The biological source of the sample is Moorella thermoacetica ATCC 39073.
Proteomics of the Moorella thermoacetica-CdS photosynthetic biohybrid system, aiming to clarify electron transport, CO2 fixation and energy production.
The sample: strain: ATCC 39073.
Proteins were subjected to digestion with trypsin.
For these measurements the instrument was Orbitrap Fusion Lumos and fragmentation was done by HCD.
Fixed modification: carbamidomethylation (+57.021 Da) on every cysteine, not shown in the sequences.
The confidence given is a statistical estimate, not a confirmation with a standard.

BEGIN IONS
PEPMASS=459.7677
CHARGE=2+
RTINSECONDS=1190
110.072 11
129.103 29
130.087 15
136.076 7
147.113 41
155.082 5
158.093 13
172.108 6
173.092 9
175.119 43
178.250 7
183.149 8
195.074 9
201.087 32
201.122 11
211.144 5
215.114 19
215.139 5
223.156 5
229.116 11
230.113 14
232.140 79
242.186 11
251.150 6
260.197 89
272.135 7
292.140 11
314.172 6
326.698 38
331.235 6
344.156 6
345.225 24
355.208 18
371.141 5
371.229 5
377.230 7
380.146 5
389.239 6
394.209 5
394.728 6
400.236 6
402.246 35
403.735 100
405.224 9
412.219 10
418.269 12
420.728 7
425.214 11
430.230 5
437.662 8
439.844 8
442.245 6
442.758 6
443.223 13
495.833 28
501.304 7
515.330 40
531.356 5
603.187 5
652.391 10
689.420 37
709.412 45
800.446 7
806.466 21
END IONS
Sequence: TQGTLSAIK 99%
Modified residues: none
Elemental formula: C39H71N11O14
Intensity explained: 26%
Cleavages seen: 6 of 8
Protein: Peptidase M41 (Moth_0323, Q2RLN2)
Observed mass: 917.521 Da
Ion assignments:
260.20	y(2)
147.11	y(1)
689.42	y(7)
129.10	y(1)-H2O
130.09	y(1)-NH3
230.11	b(2)
418.27	y(4)
242.19	y(2)-H2O
201.12	y(4)-NH3^2
800.45	y(8)-NH3
400.24	y(8)-H2O^2
331.24	y(3)
531.36	y(5)
Likely co-fragmented peptide: LPGHLGAVR, charge 2, m/z 460.28; its peaks: y(1) 175.12, b(2) 211.14, y(3) 345.23, y(4) 402.25, b(4) 405.22, y(5) 515.33, y(6) 652.39, y(7) 709.41, y(8) 806.47